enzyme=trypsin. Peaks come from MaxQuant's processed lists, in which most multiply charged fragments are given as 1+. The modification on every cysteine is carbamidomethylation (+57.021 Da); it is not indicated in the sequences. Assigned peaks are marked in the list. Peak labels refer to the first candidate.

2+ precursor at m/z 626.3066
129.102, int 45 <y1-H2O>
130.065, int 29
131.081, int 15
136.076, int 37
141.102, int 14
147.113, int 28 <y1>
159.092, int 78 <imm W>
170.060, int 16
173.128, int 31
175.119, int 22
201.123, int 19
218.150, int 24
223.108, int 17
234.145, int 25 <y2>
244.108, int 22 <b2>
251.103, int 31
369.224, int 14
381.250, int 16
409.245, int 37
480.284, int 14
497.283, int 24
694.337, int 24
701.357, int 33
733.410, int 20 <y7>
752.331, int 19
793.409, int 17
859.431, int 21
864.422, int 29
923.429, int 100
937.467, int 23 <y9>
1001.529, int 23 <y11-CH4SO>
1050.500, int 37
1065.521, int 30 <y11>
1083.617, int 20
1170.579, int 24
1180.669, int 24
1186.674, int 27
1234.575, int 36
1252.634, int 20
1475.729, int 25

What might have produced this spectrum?
WGAGM[Oxidation]SALEVSK
Match probability: 99%

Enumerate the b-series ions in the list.
b2.